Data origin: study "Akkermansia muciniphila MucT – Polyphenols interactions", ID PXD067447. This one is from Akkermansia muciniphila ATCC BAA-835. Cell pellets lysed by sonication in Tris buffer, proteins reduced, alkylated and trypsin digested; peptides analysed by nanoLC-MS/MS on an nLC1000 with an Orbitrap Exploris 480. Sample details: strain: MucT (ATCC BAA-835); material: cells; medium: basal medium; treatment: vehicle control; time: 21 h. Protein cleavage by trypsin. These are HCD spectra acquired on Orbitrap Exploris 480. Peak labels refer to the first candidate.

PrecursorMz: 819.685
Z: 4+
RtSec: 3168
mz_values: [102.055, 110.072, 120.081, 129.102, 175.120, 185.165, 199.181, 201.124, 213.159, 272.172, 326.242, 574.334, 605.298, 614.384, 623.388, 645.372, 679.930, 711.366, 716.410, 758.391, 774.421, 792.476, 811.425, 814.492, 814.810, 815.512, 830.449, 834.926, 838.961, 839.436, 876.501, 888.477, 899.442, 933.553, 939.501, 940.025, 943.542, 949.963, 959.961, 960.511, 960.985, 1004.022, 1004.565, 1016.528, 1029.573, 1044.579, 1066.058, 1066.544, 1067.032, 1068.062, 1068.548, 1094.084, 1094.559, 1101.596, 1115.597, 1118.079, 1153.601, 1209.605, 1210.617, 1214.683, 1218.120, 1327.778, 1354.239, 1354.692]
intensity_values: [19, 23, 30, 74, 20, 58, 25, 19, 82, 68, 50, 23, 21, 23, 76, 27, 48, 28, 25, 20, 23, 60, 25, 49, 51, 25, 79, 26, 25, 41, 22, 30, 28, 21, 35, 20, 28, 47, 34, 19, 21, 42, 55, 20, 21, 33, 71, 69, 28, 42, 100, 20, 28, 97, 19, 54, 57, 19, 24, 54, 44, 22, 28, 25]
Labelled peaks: 774.421 [y14++] | 888.477 [y16++] | 213.159 [b2+] | 326.242 [b3+] | 129.102 [y1-H2O+] | 185.165 [a2+] | 102.055 [immonium E]
Likeliest peptide: VIILMGSGAEAVEETVEAMMTRENAKVGVLK
How sure: 0.60
Not ruled out: something else 0.40
Measured neutral mass: 3274.711 Da